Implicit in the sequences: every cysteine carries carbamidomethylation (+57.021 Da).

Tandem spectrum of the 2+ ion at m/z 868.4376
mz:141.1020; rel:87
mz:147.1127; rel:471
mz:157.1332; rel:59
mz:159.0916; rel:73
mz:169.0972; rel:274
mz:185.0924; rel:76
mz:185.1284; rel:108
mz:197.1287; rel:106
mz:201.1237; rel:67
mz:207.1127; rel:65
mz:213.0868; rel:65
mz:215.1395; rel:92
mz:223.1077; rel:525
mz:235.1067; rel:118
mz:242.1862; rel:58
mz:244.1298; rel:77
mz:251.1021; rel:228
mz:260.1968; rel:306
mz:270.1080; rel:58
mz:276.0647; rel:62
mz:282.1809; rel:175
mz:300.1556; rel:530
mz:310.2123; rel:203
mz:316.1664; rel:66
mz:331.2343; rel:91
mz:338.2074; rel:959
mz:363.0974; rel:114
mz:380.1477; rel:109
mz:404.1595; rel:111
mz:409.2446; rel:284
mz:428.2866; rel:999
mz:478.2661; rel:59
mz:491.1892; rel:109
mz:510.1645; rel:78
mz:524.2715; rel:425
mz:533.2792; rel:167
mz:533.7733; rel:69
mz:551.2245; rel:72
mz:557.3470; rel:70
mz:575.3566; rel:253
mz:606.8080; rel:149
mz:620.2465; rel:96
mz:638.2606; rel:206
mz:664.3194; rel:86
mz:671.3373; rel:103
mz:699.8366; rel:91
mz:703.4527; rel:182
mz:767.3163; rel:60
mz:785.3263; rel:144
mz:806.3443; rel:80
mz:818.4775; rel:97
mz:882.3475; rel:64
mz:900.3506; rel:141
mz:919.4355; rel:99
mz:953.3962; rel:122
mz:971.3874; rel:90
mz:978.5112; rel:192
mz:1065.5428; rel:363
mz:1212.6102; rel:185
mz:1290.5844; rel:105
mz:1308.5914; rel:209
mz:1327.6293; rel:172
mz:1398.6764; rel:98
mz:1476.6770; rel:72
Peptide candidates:
1) (-17.03)-QLLADFSCDKFPAIK: 99%
Chemical formula: C80H122N18O23S
Error: -2.6 ppm
Share of listed intensity explained: 77%
Cleavages seen: 12 of 14
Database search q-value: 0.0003
Protein match: protein-glutamine gamma-glutamyltransferase (TGM3, F6YMM5)
Taxon: Equus caballus
Measured neutral mass: 1734.861 Da
Order taken from the database: Q1-L3
Peak annotations: 428.29 [y4], 338.21 [b3], 300.16 [internal-LAD], 147.11 [y1], 524.27 [b5], 1065.54 [y9], 260.20 [y2], 409.24 [b4], 169.10 [internal-PA], 575.36 [y5], 1308.59 [b11], 310.21 [a3], 978.51 [y8], 1212.61 [y10], 703.45 [y6], 282.18 [internal-PAI], 1327.63 [y11], 533.28 [y9^2], 606.81 [y10^2], 235.11 [internal-FS], 363.10 [internal-SCD], 404.16 [internal-CDK], 491.19 [internal-SCDK], 185.13 [internal-LA], 197.13 [a2], 1290.58 [b11-H2O], 671.34 [b6], 1398.68 [y12], 818.48 [y7], 331.23 [y3], 699.84 [y12^2], 141.10 [internal-PA-CO], 664.32 [y11^2], 510.16 [internal-DFSC], 244.13 [internal-DK], 551.22 [internal-CDKF], 1476.68 [b13], 316.17 [internal-FPA], 207.11 [b2-H2O], 276.06 [internal-CD], 157.13 [internal-LA-CO], 242.19 [y2-H2O]

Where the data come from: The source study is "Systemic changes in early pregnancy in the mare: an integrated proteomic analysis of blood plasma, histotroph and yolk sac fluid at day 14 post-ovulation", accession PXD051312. The sample material stems from Equus caballus. Plasma lysed in Na2CO3 with inhibitors, sonicated, urea/thiourea denatured, reduced (DTT), alkylated (iodoacetamide), Lys-C/trypsin digested, lipids precipitated with formic acid, desalted; processed in batches of 12; LC-MS/MS on Orbitrap (Exactive Plus / Exploris 480). Proteolytic enzyme: trypsin. The fragments were produced by HCD.